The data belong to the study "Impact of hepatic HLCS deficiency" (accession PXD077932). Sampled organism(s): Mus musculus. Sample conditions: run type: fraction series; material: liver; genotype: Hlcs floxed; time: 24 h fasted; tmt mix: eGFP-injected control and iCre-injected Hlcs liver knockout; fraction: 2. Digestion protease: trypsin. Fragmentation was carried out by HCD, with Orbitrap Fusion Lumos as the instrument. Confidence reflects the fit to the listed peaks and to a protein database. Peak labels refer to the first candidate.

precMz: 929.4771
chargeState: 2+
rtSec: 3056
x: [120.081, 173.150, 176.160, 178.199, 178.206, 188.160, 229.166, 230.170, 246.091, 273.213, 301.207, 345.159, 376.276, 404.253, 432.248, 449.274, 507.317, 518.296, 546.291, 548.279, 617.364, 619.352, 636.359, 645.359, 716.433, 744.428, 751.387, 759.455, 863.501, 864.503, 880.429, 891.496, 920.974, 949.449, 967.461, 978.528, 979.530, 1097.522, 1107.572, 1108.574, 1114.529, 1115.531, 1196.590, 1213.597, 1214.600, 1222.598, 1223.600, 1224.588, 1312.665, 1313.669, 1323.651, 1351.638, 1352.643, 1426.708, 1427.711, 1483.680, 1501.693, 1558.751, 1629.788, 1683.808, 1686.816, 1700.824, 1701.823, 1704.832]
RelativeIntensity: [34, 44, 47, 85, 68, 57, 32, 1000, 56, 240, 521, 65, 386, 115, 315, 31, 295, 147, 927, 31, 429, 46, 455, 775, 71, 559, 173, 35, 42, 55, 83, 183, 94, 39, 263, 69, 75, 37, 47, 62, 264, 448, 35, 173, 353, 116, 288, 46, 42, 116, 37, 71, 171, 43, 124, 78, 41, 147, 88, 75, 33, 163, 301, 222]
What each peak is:
y1 +K(tmt) 376.276
y2 +M 507.317
y3 +E 636.359
y4 +D 751.387
b7 1107.572
b8 +D 1222.598
b9 +E 1351.638
a9 1323.651
whole tag 230.170
b7 13C 1108.574
Best candidate: YDGK(tmt)WEVDEMK(tmt), probability 55%; else YDGK(tmt)WVEDEMK(tmt), probability 5%
The order of two neighbouring residues is in doubt.
Observed mass: 1856.940 Da